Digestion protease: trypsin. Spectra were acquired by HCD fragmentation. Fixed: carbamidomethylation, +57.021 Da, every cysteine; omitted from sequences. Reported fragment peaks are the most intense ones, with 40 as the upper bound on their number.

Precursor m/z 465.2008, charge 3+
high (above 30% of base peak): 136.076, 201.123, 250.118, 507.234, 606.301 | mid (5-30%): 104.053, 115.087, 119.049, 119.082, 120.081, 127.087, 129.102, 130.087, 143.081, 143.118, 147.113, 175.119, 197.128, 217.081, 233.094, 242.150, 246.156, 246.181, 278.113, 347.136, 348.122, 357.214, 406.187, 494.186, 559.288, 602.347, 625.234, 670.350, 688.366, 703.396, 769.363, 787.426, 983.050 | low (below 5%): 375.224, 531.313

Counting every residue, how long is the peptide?
A total of 11 residues.

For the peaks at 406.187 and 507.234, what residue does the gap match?
The observed gap, 101.047, agrees with the residue mass of threonine (T), 101.048.

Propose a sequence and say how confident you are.
NYSEMYVTCAR (0.99)

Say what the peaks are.
104.053 (imm M), 136.076 (imm Y), 175.119 (y1+), 201.123 (VT internal), 217.081 (SE internal), 246.156 (y2+), 250.118 (a2+), 278.113 (b2+), 347.136 (b3-H2O+), 348.122 (b3-NH3+), 406.187 (y3+), 494.186 (b4+), 507.234 (y4+), 606.301 (y5+), 625.234 (b5+), 769.363 (y6+)

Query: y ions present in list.
y1, y2, y3, y4, y5 and y6.

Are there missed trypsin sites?
Zero missed sites.

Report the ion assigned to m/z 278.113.
mz=278.113; ion=b2+; description=the first 2 residues (NY), charge 1+